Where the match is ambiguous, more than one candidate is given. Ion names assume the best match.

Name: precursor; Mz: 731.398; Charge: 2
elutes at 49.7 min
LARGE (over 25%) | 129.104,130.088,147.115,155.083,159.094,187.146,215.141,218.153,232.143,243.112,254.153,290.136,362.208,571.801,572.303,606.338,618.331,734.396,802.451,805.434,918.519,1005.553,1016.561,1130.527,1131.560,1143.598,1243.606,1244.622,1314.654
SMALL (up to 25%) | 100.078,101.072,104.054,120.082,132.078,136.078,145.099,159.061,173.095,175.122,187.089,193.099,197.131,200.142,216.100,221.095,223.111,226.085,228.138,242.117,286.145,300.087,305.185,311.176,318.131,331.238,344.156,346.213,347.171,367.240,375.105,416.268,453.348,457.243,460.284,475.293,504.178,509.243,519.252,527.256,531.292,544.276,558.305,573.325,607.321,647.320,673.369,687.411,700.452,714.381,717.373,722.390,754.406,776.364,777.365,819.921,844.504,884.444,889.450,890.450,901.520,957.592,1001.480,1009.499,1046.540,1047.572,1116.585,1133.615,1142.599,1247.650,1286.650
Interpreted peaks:
- y1, 147.115
- y3, 305.185
- y4, 362.208
- y5, 475.293
- y6, 606.338
- y7, 734.396
- y8, 805.434
- y9, 918.519
- y10, 1005.553
- y11, 1133.615
- y12, 1247.650
- b2, 215.141
- b4, 457.243
- b5, 544.276
- y1-H2O, 129.104
- y1-NH3, 130.088
- y7-NH3, 717.373
- y11-NH3, 1116.585
- y11-H2O^2, 558.305
- b2-H2O, 197.131
- b3-H2O, 311.176
- b5-NH3, 527.256
- a2, 187.146
- parent-H2O^2, 722.390
- int(GGT), 216.100
- int(IGG), 228.138
- immonium Q, 101.072
- immonium M, 104.054
Matches:
#1 LTNQSLAQMIGGTK - high
Modifications: none
Elemental formula: C61H108N18O21S
Monoisotopic mass: 1460.7657 Da
Explained intensity: 33%
Bond coverage: 11 of 13
Source protein: o-succinylbenzoate synthase (menC, A0A9Q3XVE0)
Organism: Leuconostoc gasicomitatum
Further peaks fit a co-eluting peptide: DSDWILRDEIAK [z=2] - y2 218.153, y3 331.238, y4 460.284, b4 504.178, y7 844.504, b8 1001.480, b9 1130.527, b10 1243.606, b11 1314.654

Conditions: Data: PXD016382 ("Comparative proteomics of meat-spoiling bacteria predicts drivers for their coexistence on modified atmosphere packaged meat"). The digesting enzyme was trypsin. Mass spectrometer: Q Exactive HF-X. Fragmentation method: HCD.